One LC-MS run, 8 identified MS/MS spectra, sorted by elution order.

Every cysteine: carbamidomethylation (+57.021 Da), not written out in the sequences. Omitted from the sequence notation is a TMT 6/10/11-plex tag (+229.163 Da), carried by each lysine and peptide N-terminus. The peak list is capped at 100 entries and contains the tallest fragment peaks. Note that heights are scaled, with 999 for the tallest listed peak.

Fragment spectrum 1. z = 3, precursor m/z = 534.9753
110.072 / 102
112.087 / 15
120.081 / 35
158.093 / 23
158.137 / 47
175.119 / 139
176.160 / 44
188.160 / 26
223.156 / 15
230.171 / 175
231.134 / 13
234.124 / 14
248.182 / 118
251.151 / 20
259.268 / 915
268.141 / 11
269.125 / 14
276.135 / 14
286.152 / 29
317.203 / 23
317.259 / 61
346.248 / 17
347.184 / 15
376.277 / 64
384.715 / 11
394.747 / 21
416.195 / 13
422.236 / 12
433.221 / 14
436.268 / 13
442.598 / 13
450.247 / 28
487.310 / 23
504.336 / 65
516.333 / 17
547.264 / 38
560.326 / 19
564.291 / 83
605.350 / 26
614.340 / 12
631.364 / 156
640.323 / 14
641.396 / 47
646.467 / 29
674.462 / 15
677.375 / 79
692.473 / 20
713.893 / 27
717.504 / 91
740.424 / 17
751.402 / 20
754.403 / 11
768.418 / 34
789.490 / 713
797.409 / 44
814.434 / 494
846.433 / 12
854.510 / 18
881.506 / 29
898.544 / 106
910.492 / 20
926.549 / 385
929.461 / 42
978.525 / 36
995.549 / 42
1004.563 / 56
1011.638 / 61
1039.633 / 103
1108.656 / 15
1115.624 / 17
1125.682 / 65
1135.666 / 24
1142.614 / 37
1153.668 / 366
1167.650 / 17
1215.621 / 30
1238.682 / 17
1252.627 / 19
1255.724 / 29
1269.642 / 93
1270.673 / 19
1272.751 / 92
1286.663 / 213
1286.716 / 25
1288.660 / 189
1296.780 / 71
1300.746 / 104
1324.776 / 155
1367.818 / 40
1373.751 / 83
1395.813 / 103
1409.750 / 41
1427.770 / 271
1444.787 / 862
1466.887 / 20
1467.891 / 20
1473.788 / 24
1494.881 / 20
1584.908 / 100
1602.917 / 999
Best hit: SKDHLNFQR 0.99
Modifications: only the fixed ones
Theoretical neutral mass: 1601.9044 Da
Error: -0.2 ppm
Cleavages seen: 8 of 8
From protein: Uncharacterized protein YrkC (yrkC, P54430)
Stretches of unproven order: none
Fragment assignments: {"Imm-H": 110.072, "Imm-R-NH3": 112.087, "Imm-F": 120.081, "y1-NH3": 158.093, "y1": 175.119, "whole tag": 230.171, "y2-NH3": 286.152, "b1": 317.203, "y3-NH3": 433.221, "y3": 450.247, "y4-NH3": 547.264, "y4": 564.291, "a2": 646.467, "b2": 674.462, "y5": 677.375, "b3": 789.490, "y6-NH3": 797.409, "y6": 814.434, "b4": 926.549, "y7": 929.461, "a5": 1011.638, "b5": 1039.633, "a6": 1125.682, "b6-H2O": 1135.666, "b6": 1153.668, "a7": 1272.751, "y8": 1286.716, "b7": 1300.746, "p": 1602.917}

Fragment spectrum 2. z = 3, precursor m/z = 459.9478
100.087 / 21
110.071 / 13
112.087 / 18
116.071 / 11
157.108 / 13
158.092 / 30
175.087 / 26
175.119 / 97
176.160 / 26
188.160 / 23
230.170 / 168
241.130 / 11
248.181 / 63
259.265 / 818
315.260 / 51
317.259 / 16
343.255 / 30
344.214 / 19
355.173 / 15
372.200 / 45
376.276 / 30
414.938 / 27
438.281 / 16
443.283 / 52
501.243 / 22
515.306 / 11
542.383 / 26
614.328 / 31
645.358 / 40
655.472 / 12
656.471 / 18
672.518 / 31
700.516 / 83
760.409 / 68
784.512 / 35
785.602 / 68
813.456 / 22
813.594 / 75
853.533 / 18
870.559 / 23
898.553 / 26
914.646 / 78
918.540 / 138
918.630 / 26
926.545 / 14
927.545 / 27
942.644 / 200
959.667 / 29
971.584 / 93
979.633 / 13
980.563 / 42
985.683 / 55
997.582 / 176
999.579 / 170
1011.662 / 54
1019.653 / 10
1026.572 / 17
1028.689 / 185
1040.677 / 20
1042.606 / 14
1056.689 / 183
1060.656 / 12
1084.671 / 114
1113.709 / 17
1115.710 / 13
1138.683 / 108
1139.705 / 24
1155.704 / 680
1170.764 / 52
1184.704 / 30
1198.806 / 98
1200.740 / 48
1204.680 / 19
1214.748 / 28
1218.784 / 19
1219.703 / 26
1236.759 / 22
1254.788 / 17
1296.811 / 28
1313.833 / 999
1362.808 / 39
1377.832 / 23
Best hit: IKIENM(ox)R 0.90
Modifications: oxidation on M6
Theoretical neutral mass: 1376.8216 Da
Error: +0.0 ppm
Cleavages seen: 6 of 6
From protein: Protein YloV (yloV, O34751)
Stretches of unproven order: none
Fragment assignments: {"Imm-R-NH3": 112.087, "y1-H2O": 157.108, "y1-NH3": 158.092, "y1": 175.119, "whole tag": 230.170, "a1": 315.260, "b1": 343.255, "y3-CH4SO": 372.200, "y4-CH4SO": 501.243, "y5-CH4SO": 614.328, "a2": 672.518, "b2": 700.516, "a3": 785.602, "b3": 813.594, "a4": 914.646, "b4": 942.644, "y6-CH4SO": 971.584, "a5": 1028.689, "b5": 1056.689, "p": 1377.832}

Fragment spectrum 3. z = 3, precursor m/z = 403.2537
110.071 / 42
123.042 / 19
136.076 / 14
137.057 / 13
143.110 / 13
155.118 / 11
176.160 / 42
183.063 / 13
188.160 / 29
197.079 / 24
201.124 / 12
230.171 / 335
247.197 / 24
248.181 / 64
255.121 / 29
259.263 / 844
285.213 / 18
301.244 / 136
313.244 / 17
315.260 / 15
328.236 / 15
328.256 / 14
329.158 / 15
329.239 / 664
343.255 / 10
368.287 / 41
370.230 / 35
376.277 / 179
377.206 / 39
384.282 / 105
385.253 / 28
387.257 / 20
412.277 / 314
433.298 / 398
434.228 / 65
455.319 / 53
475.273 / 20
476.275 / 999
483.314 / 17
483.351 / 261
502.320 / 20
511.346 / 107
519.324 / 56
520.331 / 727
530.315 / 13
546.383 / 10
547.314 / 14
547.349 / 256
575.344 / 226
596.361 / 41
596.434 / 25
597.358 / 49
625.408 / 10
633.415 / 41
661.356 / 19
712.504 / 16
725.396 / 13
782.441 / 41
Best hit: VM(ox)VISGK 0.99
Modifications: oxidation on M2
Theoretical neutral mass: 1206.7412 Da
Error: -1.6 ppm
Cleavages seen: 6 of 6
From protein: Large ribosomal subunit protein uL24 (rplX, P0CI78)
Stretches of unproven order: none
Fragment assignments: {"internal IS": 201.124, "whole tag": 230.171, "a1": 301.244, "b1": 329.239, "y1": 376.277, "b2-CH4SO": 412.277, "y2": 433.298, "b2": 476.275, "y3-H2O": 502.320, "b3-CH4SO": 511.346, "y3": 520.331, "a3": 547.349, "b3": 575.344, "y4": 633.415}

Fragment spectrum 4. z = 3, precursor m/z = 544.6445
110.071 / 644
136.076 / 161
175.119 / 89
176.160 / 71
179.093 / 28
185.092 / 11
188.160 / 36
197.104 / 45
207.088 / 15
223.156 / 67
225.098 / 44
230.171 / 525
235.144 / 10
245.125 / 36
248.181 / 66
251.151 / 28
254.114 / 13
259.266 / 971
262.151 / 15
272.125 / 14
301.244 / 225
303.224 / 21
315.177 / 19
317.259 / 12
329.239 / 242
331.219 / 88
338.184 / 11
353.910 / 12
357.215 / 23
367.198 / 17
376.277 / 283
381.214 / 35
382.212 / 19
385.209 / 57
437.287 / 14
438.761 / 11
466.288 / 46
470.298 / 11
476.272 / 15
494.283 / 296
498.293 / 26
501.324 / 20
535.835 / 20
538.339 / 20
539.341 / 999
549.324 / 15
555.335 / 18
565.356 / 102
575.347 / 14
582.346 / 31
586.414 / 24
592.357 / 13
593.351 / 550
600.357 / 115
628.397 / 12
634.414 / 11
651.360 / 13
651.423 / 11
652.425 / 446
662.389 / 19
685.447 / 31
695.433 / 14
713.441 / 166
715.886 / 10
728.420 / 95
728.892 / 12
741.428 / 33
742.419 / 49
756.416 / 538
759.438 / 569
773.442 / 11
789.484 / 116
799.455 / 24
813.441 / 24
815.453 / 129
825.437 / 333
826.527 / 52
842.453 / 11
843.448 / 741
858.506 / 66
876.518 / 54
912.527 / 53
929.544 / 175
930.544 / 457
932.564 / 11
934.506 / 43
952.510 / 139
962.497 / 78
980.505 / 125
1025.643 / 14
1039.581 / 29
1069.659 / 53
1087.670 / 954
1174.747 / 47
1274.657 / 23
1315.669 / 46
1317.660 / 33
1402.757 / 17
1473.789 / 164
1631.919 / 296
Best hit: TYVYSHIYK 0.99
Modifications: only the fixed ones
Theoretical neutral mass: 1630.9125 Da
Error: -0.5 ppm
Cleavages seen: 8 of 8
From protein: Uncharacterized MFS-type transporter YhcA (yhcA, P54585)
Stretches of unproven order: none
Fragment assignments: {"Imm-H": 110.071, "Imm-Y": 136.076, "internal SH-CO": 197.104, "internal SH-H2O": 207.088, "internal HI-CO": 223.156, "internal SH": 225.098, "whole tag": 230.171, "internal HI": 251.151, "a1": 303.224, "b1": 331.219, "internal SHI": 338.184, "y1": 376.277, "y5 2+": 438.761, "a2": 466.288, "b2-H2O": 476.272, "b2": 494.283, "y2": 539.341, "a3": 565.356, "b3": 593.351, "y3-H2O": 634.414, "y8 2+": 651.360, "y3": 652.425, "a4": 728.420, "b4": 756.416, "y4": 789.484, "a5": 815.453, "b5-H2O": 825.437, "b5": 843.448, "y5-H2O": 858.506, "y5": 876.518, "a6": 952.510, "b6-H2O": 962.497, "b6": 980.505, "y6": 1039.581, "p": 1631.919}

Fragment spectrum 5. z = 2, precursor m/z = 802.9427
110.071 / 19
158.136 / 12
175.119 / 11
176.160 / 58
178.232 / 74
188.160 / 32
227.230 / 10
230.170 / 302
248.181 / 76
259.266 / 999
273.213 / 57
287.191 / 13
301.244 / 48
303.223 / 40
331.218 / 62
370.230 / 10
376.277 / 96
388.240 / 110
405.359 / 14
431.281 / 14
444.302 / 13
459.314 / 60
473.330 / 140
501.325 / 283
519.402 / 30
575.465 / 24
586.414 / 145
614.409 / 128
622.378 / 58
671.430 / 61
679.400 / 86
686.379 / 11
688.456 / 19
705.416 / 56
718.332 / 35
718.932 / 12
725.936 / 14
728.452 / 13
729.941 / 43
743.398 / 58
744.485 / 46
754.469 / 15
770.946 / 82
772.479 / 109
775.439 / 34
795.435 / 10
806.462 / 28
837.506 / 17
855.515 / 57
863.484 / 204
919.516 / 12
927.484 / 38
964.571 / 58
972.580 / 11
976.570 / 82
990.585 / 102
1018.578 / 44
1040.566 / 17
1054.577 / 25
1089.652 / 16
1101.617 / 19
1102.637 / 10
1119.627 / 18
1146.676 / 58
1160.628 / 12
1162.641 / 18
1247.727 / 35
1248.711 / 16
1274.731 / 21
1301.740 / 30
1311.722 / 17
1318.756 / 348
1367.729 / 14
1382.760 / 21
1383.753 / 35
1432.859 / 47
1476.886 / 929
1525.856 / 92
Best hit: TGLIGTM(ox)YM(ox)K 0.99
Modifications: oxidation on M7 and oxidation on M9
Theoretical neutral mass: 1603.8719 Da
Error: -0.7 ppm
Cleavages seen: 8 of 9
From protein: UDP-N-acetylmuramoyl-L-alanyl-D-glutamate--2,6-diaminopimelate ligase (murE, Q03523)
Stretches of unproven order: Y8-M9
Fragment assignments: {"whole tag": 230.170, "a1": 303.223, "b1": 331.218, "b2-H2O": 370.230, "y1": 376.277, "b2": 388.240, "y2-CH4SO": 459.314, "a3": 473.330, "b3": 501.325, "a4": 586.414, "b4": 614.409, "y3-CH4SO": 622.378, "b5": 671.430, "y3": 686.379, "a6": 744.485, "b6-H2O": 754.469, "p-CH4SO 2+": 770.946, "b6": 772.479, "b7-CH4SO": 855.515, "b7": 919.516, "y6-CH4SO": 927.484, "b8-CH4SO": 1018.578, "y7-CH4SO": 1040.566}

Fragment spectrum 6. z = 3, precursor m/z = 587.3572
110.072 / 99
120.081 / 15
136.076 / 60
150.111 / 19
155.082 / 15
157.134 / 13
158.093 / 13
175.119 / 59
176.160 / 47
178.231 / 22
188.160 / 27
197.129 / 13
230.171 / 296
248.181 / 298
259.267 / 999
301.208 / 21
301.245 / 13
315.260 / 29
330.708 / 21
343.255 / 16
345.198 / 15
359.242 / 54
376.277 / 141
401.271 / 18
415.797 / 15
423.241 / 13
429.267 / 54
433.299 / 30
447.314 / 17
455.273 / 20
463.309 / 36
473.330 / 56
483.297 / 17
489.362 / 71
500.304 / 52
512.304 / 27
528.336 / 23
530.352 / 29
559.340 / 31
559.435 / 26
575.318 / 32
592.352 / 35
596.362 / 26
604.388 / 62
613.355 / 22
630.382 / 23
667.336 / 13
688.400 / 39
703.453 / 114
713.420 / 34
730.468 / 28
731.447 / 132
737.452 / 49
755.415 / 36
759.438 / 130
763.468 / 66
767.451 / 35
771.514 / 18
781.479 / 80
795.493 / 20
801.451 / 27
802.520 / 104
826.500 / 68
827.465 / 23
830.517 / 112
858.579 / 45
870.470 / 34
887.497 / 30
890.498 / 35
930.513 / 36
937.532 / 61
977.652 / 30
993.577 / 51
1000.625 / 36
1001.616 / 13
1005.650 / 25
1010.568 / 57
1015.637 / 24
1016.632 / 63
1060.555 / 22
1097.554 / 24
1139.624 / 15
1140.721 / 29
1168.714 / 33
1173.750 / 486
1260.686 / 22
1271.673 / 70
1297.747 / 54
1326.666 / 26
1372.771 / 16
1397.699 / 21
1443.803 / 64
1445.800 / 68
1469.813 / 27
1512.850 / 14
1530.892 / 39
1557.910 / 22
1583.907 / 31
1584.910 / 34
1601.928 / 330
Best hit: LKGTFYESK 0.90
Modifications: only the fixed ones
Theoretical neutral mass: 1759.0489 Da
Error: +0.5 ppm
Cleavages seen: 7 of 8
From protein: D-alanyl-D-alanine carboxypeptidase DacB (dacB, P35150)
Stretches of unproven order: G3-T4
Fragment assignments: {"Imm-F": 120.081, "Imm-Y": 136.076, "whole tag": 230.171, "a1": 315.260, "b1": 343.255, "y1": 376.277, "y2": 463.309, "y3": 592.352, "y4": 755.415, "b4": 858.579, "a5": 977.652, "b5": 1005.650, "y7": 1060.555, "a6": 1140.721, "b6": 1168.714, "b7": 1297.747}

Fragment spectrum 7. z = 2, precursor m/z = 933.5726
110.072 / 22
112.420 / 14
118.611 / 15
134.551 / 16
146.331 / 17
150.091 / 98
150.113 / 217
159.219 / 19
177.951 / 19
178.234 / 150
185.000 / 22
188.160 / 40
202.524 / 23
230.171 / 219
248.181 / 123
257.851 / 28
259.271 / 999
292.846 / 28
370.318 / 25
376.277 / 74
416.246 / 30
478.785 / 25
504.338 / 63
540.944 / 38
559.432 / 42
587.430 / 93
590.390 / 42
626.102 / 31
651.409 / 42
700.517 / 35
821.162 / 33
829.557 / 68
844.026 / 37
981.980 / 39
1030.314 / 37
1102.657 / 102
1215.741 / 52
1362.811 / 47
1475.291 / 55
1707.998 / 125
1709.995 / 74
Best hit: KIESGELFQK 0.99
Modifications: only the fixed ones
Theoretical neutral mass: 1865.1231 Da
Error: +4.1 ppm
Cleavages seen: 7 of 9
From protein: 2-oxoglutarate dehydrogenase E1 component (odhA, P23129)
Stretches of unproven order: S4-E6
Fragment assignments: {"whole tag": 230.171, "y1": 376.277, "y2": 504.338, "a1": 559.432, "b1": 587.430, "y3": 651.409, "b2": 700.517, "b3": 829.557, "b6": 1102.657, "b7": 1215.741, "b8": 1362.811}

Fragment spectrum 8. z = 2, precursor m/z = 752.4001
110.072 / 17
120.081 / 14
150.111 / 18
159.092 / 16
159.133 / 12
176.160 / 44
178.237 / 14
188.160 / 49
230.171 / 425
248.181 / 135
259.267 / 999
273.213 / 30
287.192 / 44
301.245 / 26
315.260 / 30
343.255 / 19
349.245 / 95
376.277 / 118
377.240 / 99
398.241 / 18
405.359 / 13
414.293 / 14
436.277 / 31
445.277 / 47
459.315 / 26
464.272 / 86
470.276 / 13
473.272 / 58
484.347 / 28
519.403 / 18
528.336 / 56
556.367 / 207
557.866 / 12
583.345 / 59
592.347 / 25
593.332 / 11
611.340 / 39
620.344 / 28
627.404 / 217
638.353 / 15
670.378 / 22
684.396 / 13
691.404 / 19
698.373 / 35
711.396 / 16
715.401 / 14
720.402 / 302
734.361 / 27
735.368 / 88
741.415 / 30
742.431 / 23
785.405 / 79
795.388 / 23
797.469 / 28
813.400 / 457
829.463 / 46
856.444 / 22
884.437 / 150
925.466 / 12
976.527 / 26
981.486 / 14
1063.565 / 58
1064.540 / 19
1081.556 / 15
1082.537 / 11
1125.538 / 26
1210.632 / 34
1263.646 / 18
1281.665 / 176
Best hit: FSFSDAPM(ox)K 0.99
Modifications: oxidation on M8
Theoretical neutral mass: 1502.7845 Da
Error: +0.8 ppm
Cleavages seen: 8 of 8
From protein: Oxalate decarboxylase OxdD (oxdD, O34767)
Stretches of unproven order: none
Fragment assignments: {"Imm-F": 120.081, "whole tag": 230.171, "a1": 349.245, "y1": 376.277, "b1": 377.240, "a2": 436.277, "y2-CH4SO": 459.315, "b2": 464.272, "y3-CH4SO": 556.367, "a3": 583.345, "b3-H2O": 593.332, "b3": 611.340, "y4-CH4SO": 627.404, "a4": 670.378, "y4": 691.404, "b4": 698.373, "p-CH4SO 2+": 720.402, "y5-CH4SO": 742.431, "a5": 785.405, "b5-H2O": 795.388, "b5": 813.400, "y6-CH4SO": 829.463, "a6": 856.444, "b6": 884.437, "y7-CH4SO": 976.527, "b7": 981.486, "y8-CH4SO": 1063.565}

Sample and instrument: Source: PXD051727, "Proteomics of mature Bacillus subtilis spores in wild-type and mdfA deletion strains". Derived from Bacillus subtilis PY79. Spores lysed in 8 M urea, reduced with TCEP, alkylated with chloroacetamide, digested with LysC and trypsin, C18 desalted, TMT10plex labelled, high-pH reversed-phase fractionated into 8 fractions; nano-UPLC C18 with Orbitrap Fusion Lumos HCD data-dependent acquisition. Sample details: strain: PY79; material: mature spores; extract: high pH reversed-phase peptide fraction; fraction: 6. The enzyme used for digestion was trypsin.